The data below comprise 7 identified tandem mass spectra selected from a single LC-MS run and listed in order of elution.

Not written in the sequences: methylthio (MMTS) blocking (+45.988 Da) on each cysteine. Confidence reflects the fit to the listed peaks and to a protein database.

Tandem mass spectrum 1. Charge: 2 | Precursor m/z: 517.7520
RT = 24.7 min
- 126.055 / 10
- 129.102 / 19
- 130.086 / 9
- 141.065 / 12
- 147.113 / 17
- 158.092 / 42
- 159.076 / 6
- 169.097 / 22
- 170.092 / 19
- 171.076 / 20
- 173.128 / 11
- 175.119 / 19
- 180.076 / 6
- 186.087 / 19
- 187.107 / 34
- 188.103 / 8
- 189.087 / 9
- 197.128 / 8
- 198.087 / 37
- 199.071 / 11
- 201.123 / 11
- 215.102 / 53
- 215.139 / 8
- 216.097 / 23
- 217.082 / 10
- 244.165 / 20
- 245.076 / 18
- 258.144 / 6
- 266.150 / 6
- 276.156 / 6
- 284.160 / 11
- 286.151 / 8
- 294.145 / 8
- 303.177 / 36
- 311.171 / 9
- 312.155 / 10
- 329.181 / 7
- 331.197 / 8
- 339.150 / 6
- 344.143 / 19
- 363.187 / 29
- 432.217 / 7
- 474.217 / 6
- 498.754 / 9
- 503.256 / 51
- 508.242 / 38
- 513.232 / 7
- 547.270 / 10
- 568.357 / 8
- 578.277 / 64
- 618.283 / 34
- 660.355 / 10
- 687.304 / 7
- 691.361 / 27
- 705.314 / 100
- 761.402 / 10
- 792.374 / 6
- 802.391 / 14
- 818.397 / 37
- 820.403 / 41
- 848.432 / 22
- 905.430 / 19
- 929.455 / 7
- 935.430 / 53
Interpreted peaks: y(5) at 578.277, b(2) at 215.102, y(8) at 935.430, y(7) at 820.403, a(2) at 187.107, y(3) at 363.187, y(6) at 691.361, y(1)-H2O at 129.102, b(3) at 344.143, y(1) at 147.113, y(7)-H2O at 802.391, int(ISQ-H2O) at 311.171, y(1)-NH3 at 130.086, int(ISQ) at 329.181, y(4)-NH3 at 474.217, y(2) at 276.156, y(2)-H2O at 258.144
Putative IDs:
- VDEISQSEK | very high
Cleavages seen: 7 of 8

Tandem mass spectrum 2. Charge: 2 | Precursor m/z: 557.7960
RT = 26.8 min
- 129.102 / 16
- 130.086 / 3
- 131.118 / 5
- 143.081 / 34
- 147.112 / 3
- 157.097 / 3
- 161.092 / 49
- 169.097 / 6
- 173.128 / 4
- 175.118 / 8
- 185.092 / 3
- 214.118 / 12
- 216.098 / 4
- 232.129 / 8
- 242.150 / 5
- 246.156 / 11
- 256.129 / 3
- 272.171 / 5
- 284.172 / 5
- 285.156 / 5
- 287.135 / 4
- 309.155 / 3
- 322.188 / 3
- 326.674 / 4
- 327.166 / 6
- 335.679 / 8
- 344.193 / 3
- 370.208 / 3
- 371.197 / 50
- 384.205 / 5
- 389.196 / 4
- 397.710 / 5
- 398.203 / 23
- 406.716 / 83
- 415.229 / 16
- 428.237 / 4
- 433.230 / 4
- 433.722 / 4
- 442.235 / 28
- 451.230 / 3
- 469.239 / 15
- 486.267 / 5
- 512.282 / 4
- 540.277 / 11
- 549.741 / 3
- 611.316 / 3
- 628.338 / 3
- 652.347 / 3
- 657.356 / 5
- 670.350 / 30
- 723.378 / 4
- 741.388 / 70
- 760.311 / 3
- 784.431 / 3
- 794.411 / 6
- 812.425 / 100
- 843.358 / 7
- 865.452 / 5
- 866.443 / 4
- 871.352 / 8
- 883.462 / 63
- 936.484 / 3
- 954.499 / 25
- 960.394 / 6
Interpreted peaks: b(9) at 812.425, b(9)++ at 406.716, b(8) at 741.388, b(10) at 883.462, b(8)++ at 371.197, y(2) at 161.092, y(2)-H2O at 143.081, b(7) at 670.350, b(10)++ at 442.235, b(11) at 954.499, b(4)-NH3 at 398.203, b(4) at 415.229, b(11)-NH3++ at 469.239, y(3)-H2O at 214.118, b(7)++ at 335.679, y(3) at 232.129, b(9)-H2O at 794.411, b(3)-NH3 at 327.166, int(AP) at 169.097, b(10)-H2O at 865.452, y(4)-H2O at 285.156, b(9)-H2O++ at 397.710, b(10)-H2O++ at 433.230, b(8)-H2O at 723.378, b(10)-NH3++ at 433.722, b(10)-NH3 at 866.443, b(5) at 512.282, b(7)-H2O++ at 326.674, int(SQ) at 216.098, int(SQA) at 287.135, b(3) at 344.193, int(PS) at 185.092, a(9) at 784.431, b(7)-H2O at 652.347, int(APS) at 256.129, int(PS-CO) at 157.097, b(11)-H2O at 936.484
Putative IDs:
- KSQAPSAAAAAAA | very high
Cleavages seen: 8 of 12
Organism: Marchantia polymorpha

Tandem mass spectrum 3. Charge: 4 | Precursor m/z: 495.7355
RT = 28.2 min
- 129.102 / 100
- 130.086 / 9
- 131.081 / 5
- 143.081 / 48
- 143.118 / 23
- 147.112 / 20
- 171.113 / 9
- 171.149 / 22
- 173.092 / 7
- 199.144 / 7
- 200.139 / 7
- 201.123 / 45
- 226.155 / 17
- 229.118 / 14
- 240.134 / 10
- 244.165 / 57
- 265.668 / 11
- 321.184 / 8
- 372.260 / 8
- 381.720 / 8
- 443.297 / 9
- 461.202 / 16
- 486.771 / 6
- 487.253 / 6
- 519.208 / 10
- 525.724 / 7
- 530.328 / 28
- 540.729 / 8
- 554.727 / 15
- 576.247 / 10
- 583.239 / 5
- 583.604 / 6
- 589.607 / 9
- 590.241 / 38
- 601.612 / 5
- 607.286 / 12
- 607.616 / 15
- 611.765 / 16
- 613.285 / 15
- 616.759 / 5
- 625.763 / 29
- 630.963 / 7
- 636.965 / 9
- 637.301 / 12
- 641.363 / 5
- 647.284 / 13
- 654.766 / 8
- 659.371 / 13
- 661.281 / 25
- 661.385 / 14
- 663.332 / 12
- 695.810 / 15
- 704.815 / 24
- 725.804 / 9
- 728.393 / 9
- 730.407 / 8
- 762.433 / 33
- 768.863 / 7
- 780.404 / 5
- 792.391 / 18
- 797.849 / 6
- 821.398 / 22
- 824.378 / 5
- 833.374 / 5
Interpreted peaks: y(1)-H2O at 129.102, y(2) at 244.165, b(2) at 143.081, b(11)++ at 590.241, b(12)++ at 625.763, y(5) at 530.328, b(13)++ at 661.281, y(13)++ at 704.815, y(1) at 147.112, y(2)-H2O at 226.155, y(17)+++ at 613.285, y(13)-H2O++ at 695.810, y(12)-H2O++ at 647.284, y(6) at 659.371, y(18)+++ isotope at 637.301, y(5)++ at 265.668, y(16)+++ at 589.607, y(1)-NH3 at 130.086, b(14)++ at 725.804, y(4) at 443.297, y(18)+++ at 636.965, y(3) at 372.260, y(6)-H2O++ at 321.184, y(10)-NH3++ at 540.729, y(7) at 730.407, int(AT) at 173.092, b(10)++ at 525.724, int(AK) at 200.139, y(14)++ at 768.863, y(15)-H2O++ at 824.378, y(6)-H2O at 641.363, b(12)-H2O++ at 616.759
Putative IDs:
- AAATEKPVDEEAAESAKPK with a calcium ion in place of two protons (+37.947 Da); the site is not settled | high

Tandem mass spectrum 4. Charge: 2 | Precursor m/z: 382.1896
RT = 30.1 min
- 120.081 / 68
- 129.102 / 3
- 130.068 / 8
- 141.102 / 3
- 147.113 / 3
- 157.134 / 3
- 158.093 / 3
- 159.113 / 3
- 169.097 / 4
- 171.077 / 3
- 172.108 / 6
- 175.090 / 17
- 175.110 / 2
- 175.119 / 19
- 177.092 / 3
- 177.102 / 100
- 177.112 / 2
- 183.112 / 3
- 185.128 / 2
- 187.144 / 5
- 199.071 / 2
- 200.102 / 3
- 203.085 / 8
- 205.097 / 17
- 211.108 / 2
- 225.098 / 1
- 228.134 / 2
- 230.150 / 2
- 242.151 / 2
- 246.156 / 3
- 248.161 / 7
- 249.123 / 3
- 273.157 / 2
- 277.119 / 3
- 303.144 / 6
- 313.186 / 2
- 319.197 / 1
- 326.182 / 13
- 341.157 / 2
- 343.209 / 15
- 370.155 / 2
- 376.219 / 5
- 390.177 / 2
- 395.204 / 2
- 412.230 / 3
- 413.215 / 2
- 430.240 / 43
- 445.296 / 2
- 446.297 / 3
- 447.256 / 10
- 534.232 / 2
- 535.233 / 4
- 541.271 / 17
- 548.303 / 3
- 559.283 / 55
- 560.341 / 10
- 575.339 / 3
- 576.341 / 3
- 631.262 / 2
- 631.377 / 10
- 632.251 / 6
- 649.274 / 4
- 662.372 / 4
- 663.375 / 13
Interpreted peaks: a(2) at 177.102, F immonium at 120.081, y(5) at 559.283, y(4) at 430.240, y(1) at 175.119, b(2) at 205.097, y(5)-H2O at 541.271, y(3) at 343.209, y(3)-NH3 at 326.182, int(PA) at 169.097, int(PA-CO) at 141.102, int(FE-CO) at 249.123, y(2) at 246.156, y(1)-NH3 at 158.093, y(4)-H2O at 412.230, int(FE) at 277.119, y(4)-NH3 at 413.215
Putative IDs:
- GFESPAR | very high
Cleavages seen: 5 of 6
Organism: Marchantia polymorpha

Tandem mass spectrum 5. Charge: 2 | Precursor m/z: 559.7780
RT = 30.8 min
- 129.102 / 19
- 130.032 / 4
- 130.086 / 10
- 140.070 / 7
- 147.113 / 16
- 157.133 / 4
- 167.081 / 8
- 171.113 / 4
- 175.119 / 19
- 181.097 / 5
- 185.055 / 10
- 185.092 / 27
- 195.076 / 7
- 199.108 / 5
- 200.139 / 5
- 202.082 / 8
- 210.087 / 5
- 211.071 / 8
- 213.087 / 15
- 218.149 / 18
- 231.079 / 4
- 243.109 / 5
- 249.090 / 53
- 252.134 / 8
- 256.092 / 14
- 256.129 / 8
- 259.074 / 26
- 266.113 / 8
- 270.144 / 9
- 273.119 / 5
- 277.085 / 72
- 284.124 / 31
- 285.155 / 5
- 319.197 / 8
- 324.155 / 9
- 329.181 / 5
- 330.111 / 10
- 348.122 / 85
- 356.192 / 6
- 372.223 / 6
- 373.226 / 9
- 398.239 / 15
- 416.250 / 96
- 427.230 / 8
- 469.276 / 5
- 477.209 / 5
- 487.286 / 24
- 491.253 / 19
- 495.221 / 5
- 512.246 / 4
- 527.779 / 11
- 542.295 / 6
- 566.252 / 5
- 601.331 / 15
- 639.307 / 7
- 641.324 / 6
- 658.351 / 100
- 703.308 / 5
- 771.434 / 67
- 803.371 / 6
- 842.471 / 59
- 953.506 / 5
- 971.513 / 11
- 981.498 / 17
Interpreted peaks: y(7) at 658.351, y(4) at 416.250, b(3) at 348.122, b(2) at 277.085, y(8) at 771.434, y(9) at 842.471, a(2) at 249.090, b(3)-CH4SO at 284.124, b(2)-H2O at 259.074, y(5) at 487.286, y(1)-H2O at 129.102, y(2) at 218.149, y(1) at 147.113, y(4)-H2O at 398.239, b(2)-CH4SO at 213.087, y(6) at 601.331, precursor-CH4SO++ at 527.779, y(10) at 971.513, y(1)-NH3 at 130.086, b(3)-H2O at 330.111, int(APT) at 270.144, y(3) at 319.197, int(APT-H2O) at 252.134, b(7)-CH4SO at 639.307, int(ALGN) at 356.192, y(7)-NH3 at 641.324, y(10)-H2O at 953.506, int(PT-H2O) at 181.097, int(GNA) at 243.109, int(PT) at 199.108, y(2)-H2O at 200.139, b(7) at 703.308, int(LGN) at 285.155, y(5)-H2O at 469.276, int(LG) at 171.113
Putative IDs:
- M(ox)EALGNAPTAK | very high
Cleavages seen: 10 of 10

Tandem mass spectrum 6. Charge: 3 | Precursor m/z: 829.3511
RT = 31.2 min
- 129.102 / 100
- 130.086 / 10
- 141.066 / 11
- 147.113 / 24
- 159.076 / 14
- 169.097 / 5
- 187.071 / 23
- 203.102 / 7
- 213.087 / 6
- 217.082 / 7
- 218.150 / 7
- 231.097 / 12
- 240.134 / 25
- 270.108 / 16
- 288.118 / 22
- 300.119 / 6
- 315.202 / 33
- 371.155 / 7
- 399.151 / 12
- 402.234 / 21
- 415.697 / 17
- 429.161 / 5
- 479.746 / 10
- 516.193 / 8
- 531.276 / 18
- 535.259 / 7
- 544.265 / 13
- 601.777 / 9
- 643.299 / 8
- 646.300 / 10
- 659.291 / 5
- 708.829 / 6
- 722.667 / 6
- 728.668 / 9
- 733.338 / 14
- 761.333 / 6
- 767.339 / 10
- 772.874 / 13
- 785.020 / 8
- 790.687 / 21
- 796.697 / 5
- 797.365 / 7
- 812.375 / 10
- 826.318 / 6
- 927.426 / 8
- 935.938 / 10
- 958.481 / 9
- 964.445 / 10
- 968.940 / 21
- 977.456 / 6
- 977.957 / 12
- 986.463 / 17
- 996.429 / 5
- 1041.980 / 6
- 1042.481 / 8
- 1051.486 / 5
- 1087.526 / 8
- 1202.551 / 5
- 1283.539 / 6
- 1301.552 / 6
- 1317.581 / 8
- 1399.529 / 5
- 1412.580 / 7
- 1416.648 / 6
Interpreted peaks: y(1)-H2O at 129.102, y(3) at 315.202, y(1) at 147.113, b(2) at 187.071, b(3) at 288.118, y(4) at 402.234, y(5) at 531.276, y(8)++ at 415.697, y(18)-H3PO4++ at 986.463, b(3)-H2O at 270.108, a(2) at 159.076, y(7) at 733.338, y(10)++ at 544.265, y(14)++ at 772.874, int(TE) at 231.097, b(4)-H2O at 399.151, y(1)-NH3 at 130.086, y(6) at 646.300, y(17)-H3PO4++ at 935.938, y(9)++ at 479.746, y(8)-H2O at 812.375, y(9) at 958.481, y(11)++ at 601.777, y(12) at 1317.581, int(PSDES) at 516.193, y(10) at 1087.526, y(2) at 218.150, y(10)-H2O++ at 535.259, int(TE-CO) at 203.102, int(DT) at 217.082, y(13)++ at 708.829, y(13) at 1416.648, b(12)-H3PO4 at 1301.552, int(PSD) at 300.119, int(TE-H2O) at 213.087, y(12)++ at 659.291, int(PSDE) at 429.161, b(12) at 1399.529, y(11) at 1202.551, precursor-H3PO4+++ at 796.697, int(PA) at 169.097
Putative IDs:
- ADTETS(ph)QEKVDDEKPSDESPAK | high
Cleavages seen: 16 of 21

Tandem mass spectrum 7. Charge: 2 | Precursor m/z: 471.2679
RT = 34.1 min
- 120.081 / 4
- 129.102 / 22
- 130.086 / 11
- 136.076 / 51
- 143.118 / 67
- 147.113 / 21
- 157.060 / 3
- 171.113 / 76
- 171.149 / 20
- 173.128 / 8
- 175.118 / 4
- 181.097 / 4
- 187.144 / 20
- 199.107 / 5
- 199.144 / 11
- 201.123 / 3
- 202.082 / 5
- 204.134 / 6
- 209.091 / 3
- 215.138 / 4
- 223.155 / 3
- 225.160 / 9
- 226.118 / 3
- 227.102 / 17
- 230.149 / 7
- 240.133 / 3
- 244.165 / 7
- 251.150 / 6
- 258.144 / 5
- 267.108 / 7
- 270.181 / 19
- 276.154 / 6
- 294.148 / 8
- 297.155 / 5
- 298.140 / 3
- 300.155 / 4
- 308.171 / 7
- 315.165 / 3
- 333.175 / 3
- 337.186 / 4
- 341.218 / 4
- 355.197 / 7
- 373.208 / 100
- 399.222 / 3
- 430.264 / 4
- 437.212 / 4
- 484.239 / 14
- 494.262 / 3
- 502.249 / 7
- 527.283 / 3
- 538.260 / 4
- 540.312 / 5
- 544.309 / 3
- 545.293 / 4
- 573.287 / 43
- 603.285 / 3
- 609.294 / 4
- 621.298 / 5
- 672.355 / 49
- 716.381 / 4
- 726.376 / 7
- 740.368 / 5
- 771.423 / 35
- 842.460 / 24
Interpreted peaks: y(3) at 373.208, b(2) at 171.113, a(2) at 143.118, y(6) at 672.355, y(5) at 573.287, y(7) at 771.423, y(8) at 842.460, y(1)-H2O at 129.102, y(1) at 147.113, int(VV-CO) at 171.149, b(3) at 270.181, int(EP) at 227.102, y(4)-H2O at 484.239, int(VV) at 199.144, y(1)-NH3 at 130.086, y(4) at 502.249, y(3)-H2O at 355.197, y(2) at 276.154, int(EP-CO) at 199.107, y(2)-H2O at 258.144, int(VAE) at 300.155, int(AVVA) at 341.218, int(EP-H2O) at 209.091, int(AEP) at 298.140, int(VVAE) at 399.222
Putative IDs:
- VAVVAEPEK | very high
Cleavages seen: 8 of 8
Organism: Marchantia polymorpha

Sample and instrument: Organism(s): Marchantia polymorpha. Protein digestion was performed with trypsin. Acquisition details: instrument Orbitrap Exploris 480, fragmentation HCD.